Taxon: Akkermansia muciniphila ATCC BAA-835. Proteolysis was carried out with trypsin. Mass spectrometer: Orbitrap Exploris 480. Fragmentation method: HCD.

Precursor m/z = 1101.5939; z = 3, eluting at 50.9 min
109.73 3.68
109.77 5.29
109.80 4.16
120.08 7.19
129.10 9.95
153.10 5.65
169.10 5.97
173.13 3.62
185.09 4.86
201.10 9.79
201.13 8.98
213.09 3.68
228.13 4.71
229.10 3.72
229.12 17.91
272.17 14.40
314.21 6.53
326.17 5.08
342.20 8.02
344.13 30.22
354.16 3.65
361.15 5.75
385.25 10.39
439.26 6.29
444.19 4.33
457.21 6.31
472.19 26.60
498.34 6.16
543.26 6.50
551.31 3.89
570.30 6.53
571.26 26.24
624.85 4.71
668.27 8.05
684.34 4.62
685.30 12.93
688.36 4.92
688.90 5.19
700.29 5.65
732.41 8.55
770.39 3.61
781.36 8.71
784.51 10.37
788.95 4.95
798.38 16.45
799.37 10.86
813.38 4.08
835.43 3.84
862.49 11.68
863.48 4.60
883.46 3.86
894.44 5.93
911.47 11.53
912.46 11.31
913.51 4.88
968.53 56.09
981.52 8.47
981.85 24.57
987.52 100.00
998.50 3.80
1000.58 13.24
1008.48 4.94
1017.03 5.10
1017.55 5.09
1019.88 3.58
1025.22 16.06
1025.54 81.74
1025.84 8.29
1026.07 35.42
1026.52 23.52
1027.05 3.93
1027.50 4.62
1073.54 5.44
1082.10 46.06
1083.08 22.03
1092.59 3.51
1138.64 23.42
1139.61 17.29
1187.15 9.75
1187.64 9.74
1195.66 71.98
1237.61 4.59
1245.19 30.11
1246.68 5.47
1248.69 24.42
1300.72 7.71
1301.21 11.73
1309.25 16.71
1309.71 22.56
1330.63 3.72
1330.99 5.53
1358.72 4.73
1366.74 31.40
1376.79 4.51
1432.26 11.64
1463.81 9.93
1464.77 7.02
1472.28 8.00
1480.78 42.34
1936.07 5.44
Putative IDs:
#1 LDIPMDQVNLLNPDFLSKFTSETGKILPR as its M+1 isotope	90%
Mods: none | Chemical formula: C149H241N37O45S | Calculated mass: 3300.7428 Da | Matched intensity: 68% | Neutral mass: 3301.760 Da (M+1 peak) | Residues the ladder does not order: L1-D2, D6-Q7, P13-D14, S21-E22, T23-K25, P28-R29
Fragment assignments:
m/z 272.17: y2
m/z 385.25: y3
m/z 498.34: y4
m/z 784.51: y7
m/z 1000.58: y9
m/z 551.31: y10^2
m/z 1248.69: y11
m/z 624.85: y11^2
m/z 1376.79: y12
m/z 688.90: y12^2
m/z 1463.81: y13
m/z 732.41: y13^2
m/z 788.95: y14^2
m/z 862.49: y15^2
m/z 1936.07: y17
m/z 968.53: y17^2
m/z 1025.54: y18^2
m/z 1082.10: y19^2
m/z 1138.64: y20^2
m/z 1195.66: y21^2
m/z 1245.19: y22^2
m/z 1366.74: y24^2
m/z 1432.26: y25^2
m/z 1480.78: y26^2
m/z 987.52: y26^3
m/z 1025.22: y27^3
m/z 229.12: b2
m/z 342.20: b3
m/z 439.26: b4
m/z 570.30: b5
m/z 813.38: b7
m/z 912.46: b8
m/z 1017.03: y18-17^2
m/z 1187.15: y21-17^2
m/z 1300.72: y23-17^2
m/z 1472.28: y26-17^2
m/z 894.44: b8-18
m/z 1008.48: b9-18
m/z 201.13: a2
m/z 314.21: a3
m/z 185.09: int PD-28
m/z 213.09: int PD
m/z 228.13: int QV
m/z 326.17: int DIP
m/z 344.13: int PMD
m/z 457.21: int DIPM
m/z 472.19: int PMDQ
m/z 571.26: int PMDQV
m/z 685.30: int PMDQVN
m/z 120.08: imm. F